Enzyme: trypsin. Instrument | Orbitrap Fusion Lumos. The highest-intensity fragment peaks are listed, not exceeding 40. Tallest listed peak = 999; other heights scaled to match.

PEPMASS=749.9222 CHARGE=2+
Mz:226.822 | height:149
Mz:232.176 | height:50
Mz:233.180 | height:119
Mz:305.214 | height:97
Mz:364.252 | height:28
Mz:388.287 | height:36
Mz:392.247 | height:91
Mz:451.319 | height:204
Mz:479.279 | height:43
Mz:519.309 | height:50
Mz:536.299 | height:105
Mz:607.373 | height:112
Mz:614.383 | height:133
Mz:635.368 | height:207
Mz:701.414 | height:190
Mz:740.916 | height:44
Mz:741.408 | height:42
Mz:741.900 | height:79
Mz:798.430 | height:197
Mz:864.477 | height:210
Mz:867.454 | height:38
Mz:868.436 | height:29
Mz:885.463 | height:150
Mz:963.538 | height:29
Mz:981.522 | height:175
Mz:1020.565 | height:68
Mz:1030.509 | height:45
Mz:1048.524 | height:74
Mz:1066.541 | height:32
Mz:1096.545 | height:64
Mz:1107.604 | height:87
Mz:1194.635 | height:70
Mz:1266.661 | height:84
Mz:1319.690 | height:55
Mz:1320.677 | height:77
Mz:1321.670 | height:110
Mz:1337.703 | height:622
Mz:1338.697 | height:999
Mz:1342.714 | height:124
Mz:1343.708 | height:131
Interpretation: [+304.2071]-SSGVYSYK[+304.2071] 0.99
Share of listed intensity explained: 42%
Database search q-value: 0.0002
Fragment matches:
| m/z | ion |
|---|---|
| 305.214 | whole tag |
| 364.252 | a1 |
| 392.247 | b1 |
| 451.319 | y1 |
| 479.279 | b2 |
| 536.299 | b3 |
| 607.373 | a4 |
| 614.383 | y2 |
| 635.368 | b4 |
| 701.414 | y3 |
| 740.916 | prec-H2O^2 |
| 741.408 | prec-NH3^2 |
| 798.430 | b5 |
| 864.477 | y4 |
| 867.454 | b6-H2O |
| 885.463 | b6 |
| 963.538 | y5 |
| 1020.565 | y6 |
| 1030.509 | b7-H2O |
| 1048.524 | b7 |
| 1107.604 | y7 |